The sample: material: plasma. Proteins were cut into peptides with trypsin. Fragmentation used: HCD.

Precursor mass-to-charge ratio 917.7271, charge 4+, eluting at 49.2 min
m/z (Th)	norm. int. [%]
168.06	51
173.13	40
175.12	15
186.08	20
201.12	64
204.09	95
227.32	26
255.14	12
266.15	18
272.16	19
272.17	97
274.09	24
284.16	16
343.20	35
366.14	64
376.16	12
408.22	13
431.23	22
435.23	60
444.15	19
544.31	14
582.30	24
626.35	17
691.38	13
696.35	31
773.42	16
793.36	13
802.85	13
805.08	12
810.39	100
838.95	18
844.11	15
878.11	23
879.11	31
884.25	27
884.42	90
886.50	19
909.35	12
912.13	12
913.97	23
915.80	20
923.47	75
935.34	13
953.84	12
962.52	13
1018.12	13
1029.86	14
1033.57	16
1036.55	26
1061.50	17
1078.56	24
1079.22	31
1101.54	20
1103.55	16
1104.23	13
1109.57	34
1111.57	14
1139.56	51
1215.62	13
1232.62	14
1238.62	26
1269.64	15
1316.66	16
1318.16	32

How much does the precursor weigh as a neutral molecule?
The neutral mass is 3666.879 Da, from (m/z − 1.00728) × 4.

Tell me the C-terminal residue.
It is arginine (R).

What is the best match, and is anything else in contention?
TVAAPSVFIFPPSDEQLKSGTASVVCLLNNFYPR (confidence 0.99)

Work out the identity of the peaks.
175.12: y1, 272.17: y2, 435.23: y3, 582.30: y4, 696.35: y5, 810.39: y6, 923.47: y7, 1036.55: y8, 1139.56: y9, 1238.62: y10, 1269.64: y23^2, 1318.16: y24^2, 879.11: y24^3, 201.12: b2, 272.16: b3, 343.20: b4, 626.35: b7, 773.42: b8, 886.50: b9, 1033.57: b10, 1215.62: b24^2, 1316.66: b26^2, 255.14: y2-NH3, 793.36: y6-NH3, 1111.57: y20-NH3^2, 1078.56: b21-NH3^2, 173.13: a2, 266.15: int PSV-H2O, 284.16: int PSV, 376.16: int NNF, 408.22: int FIF, 431.23: int PSVF, 544.31: int PSVFI, 691.38: int PSVFIF